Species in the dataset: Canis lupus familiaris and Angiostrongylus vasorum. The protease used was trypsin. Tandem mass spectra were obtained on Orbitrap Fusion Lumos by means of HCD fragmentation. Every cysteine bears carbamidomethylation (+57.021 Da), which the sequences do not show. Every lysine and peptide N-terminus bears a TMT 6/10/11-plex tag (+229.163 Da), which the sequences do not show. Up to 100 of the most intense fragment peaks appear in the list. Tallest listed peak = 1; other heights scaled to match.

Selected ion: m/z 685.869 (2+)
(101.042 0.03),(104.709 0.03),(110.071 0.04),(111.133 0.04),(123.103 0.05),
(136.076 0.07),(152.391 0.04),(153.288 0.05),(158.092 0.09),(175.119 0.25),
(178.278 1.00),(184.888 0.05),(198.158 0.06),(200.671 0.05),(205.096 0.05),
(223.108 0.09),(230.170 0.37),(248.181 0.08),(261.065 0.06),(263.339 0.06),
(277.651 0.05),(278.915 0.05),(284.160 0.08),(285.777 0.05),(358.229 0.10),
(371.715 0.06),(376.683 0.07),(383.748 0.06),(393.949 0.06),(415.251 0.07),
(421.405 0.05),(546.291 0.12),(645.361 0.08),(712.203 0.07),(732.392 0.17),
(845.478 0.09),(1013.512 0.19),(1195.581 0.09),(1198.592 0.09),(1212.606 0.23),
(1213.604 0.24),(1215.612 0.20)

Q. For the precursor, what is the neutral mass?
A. 1369.723 Da = 2 × (m/z − 1.00728).

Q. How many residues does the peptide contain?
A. Residues: 10.

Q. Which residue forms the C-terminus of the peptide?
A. R, that is, arginine.

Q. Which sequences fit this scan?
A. QGMVSITSYR (prob. 99%)

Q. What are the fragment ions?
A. 136.076 (imm(Y)) | 158.092 (y1-17) | 175.119 (y1) | 230.170 (whole tag) | 358.229 (b1) | 415.251 (b2) | 546.291 (b3) | 645.361 (b4) | 732.392 (b5) | 845.478 (b6) | 1013.512 (y9)

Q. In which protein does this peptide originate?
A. Complement C5 (C5, A0A8I3NVC1, Canis lupus), residues 1051 to 1060; the same sequence is also encoded elsewhere (other genes: 1).

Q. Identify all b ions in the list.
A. b1, b2, b3, b4, b5 and b6.

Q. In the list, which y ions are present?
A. y1 and y9.